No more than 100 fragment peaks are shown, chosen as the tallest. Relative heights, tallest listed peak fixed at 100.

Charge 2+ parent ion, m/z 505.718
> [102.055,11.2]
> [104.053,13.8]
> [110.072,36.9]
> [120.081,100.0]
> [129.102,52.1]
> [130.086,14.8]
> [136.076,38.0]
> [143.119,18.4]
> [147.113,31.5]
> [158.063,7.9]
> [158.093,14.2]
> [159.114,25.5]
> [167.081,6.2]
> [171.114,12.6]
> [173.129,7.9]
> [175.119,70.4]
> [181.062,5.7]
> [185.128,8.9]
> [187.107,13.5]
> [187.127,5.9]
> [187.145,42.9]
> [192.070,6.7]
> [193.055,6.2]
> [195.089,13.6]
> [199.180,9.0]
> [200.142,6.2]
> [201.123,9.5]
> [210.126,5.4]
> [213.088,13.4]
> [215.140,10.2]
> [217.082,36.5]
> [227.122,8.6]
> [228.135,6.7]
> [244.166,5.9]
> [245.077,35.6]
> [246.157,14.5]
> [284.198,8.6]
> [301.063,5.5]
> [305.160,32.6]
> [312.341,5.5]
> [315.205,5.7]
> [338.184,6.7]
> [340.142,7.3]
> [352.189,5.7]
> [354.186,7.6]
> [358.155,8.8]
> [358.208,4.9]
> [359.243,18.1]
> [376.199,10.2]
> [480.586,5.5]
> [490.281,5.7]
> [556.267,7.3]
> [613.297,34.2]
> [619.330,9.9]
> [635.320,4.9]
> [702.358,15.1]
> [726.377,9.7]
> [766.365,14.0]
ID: DEM[Oxidation]EMIAR, probability 75% or DEMEM[Oxidation]IAR, probability 25%
From protein: Glutamine--fructose-6-phosphate aminotransferase [isomerizing] (glmS, P0CI73)
Precursor neutral mass: 1009.421 Da
Peak identities for the leading candidate:
| m/z | ion |
|---|---|
| 102.055 | immonium E |
| 104.053 | immonium M |
| 158.093 | y1-NH3 |
| 175.119 | y1 |
| 217.082 | a2 |
| 245.077 | b2 |
| 246.157 | y2 |
| 359.243 | y3 |
| 490.281 | y4 |
| 619.330 | y5 |
| 702.358 | y6-CH4SO |
| 766.365 | y6 |

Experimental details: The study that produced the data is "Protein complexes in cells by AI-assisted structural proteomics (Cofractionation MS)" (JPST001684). The sample originates from Bacillus subtilis subsp. subtilis str. 168. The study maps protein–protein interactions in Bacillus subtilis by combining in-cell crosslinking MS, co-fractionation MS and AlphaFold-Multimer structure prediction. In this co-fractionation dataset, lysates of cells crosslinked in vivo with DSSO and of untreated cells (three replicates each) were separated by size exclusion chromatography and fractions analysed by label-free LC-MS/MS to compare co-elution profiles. Experimental condition: strain: 168. The digesting enzyme was trypsin. Recorded on Q Exactive.